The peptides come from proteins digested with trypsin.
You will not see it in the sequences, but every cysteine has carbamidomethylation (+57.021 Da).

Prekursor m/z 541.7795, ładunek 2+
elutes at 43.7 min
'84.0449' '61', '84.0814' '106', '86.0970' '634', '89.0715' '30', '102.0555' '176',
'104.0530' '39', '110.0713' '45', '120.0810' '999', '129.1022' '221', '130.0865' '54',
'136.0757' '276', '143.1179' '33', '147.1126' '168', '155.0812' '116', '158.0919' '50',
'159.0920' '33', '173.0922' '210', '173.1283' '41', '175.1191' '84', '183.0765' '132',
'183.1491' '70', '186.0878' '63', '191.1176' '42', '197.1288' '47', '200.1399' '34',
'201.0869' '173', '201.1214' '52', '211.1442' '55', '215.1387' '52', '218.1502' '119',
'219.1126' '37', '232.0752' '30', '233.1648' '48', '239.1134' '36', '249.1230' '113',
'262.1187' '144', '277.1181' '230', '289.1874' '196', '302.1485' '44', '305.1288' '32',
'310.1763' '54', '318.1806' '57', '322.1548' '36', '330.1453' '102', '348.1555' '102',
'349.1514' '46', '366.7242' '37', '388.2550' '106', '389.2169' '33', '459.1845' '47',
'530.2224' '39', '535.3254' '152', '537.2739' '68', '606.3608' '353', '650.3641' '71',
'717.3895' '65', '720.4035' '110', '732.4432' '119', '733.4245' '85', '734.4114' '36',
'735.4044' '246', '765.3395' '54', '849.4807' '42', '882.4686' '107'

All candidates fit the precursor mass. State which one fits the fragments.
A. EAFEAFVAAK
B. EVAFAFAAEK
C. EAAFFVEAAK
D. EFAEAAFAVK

(A)
Count the b and y ions that match: 10 for A, 1 for B, 5 for C and 6 for D.

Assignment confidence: 99%
Fragment assignments: y1 +K 147.1126, y2 +A 218.1502, y3 +A 289.1874, y4 +V 388.2550, y5 +F 535.3254, y6 +A 606.3608, y7 +E 735.4044, y8 +F 882.4686, b2 +EA 201.0869, b3 +F 348.1555, y1-H2O 129.1022, y1-NH3 130.0865, y2-H2O 200.1399, y2-NH3 201.1214, y7-H2O 717.3895, b2-H2O 183.0765, b3-H2O 330.1453, b4-H2O 459.1845, b5-H2O 530.2224, a1 102.0555, a2 173.0922, int(AF-CO) 191.1176, int(AF) 219.1126, int(FE-CO) 249.1230, int(FE) 277.1181, int(AFV) 318.1806, int(AFVA) 389.2169, imm. E-H2O 84.0449, imm. K-NH3 84.0814, imm. F 120.0810